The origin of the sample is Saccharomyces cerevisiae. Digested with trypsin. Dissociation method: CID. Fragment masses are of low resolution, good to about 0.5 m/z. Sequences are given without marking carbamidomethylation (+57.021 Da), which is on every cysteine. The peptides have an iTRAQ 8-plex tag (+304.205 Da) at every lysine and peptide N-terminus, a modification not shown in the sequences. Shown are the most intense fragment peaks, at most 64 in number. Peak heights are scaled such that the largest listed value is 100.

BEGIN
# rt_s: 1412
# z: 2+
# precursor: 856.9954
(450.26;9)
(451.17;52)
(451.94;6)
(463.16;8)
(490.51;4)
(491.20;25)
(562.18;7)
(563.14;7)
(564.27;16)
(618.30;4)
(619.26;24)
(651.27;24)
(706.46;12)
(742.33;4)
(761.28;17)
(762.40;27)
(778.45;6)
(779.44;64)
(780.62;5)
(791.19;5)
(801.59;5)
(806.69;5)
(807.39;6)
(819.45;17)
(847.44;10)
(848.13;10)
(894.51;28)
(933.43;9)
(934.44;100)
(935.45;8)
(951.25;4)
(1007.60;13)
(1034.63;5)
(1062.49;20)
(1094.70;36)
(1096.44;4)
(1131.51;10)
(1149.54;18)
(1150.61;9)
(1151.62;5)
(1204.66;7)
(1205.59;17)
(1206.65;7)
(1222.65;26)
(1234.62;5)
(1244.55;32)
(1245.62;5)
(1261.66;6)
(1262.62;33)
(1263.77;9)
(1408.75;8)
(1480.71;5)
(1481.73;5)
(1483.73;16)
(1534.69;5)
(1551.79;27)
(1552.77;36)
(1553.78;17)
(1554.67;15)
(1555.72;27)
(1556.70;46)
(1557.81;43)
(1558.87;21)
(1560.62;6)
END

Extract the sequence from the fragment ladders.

The precursor appears at m/z 856.9954 with charge 2+; its neutral mass is 1711.976 Da.

y-ion ladder, read starting at the C-terminus, from H2O plus a proton (19.018):
y1 451.17: +432.15 = K(+304.21)
y2 564.27: +113.10 = L/I
y3 651.27: +87.00 = S
y4 779.44: +128.17 = Q
y5 894.51: +115.07 = D
y6 1007.60: +113.09 = L/I
y7 1094.70: +87.10 = S
y8 1222.65: +127.95 = Q
MH+ - last y ion: 490.33 = W with the terminal +304.21

The b ions, taken from the N-terminus, build up from a proton (1.007):
b1 491.20: +490.19 = W with the terminal +304.21
b2 619.26: +128.06 = Q
b3 706.46: +87.20 = S
b4 819.45: +112.99 = L/I
b5 934.44: +114.99 = D
b6 1062.49: +128.05 = Q
b7 1149.54: +87.05 = S
b8 1262.62: +113.08 = L/I
Last b ion to MH+ minus water: 432.35 = K(+304.21)

Matched peptide: WQSLDQSIK. Calculated mass: 1711.972 Da. The ladders do not distinguish L from I.

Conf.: 99%
Matched peaks: y1 +K 451.17, y2 +I 564.27, y3 +S 651.27, y4 +Q 779.44, y5 +D 894.51, y6 +L 1007.60, y7 +S 1094.70, y8 +Q 1222.65, b1 +W 491.20, b2 +Q 619.26, b3 +S 706.46, b4 +L 819.45, b5 +D 934.44, b6 +Q 1062.49, b7 +S 1149.54, b8 +I 1262.62, y4-NH3 762.40, y8-H2O 1204.66, y8-NH3 1205.59, b7-H2O 1131.51, b8-H2O 1244.55, a1 463.16, a8 1234.62, p-H2O++ 848.13, y4 isotope 780.62, b5 isotope 935.45, b7 isotope 1150.61, y8-NH3 isotope 1206.65, b8 isotope 1263.77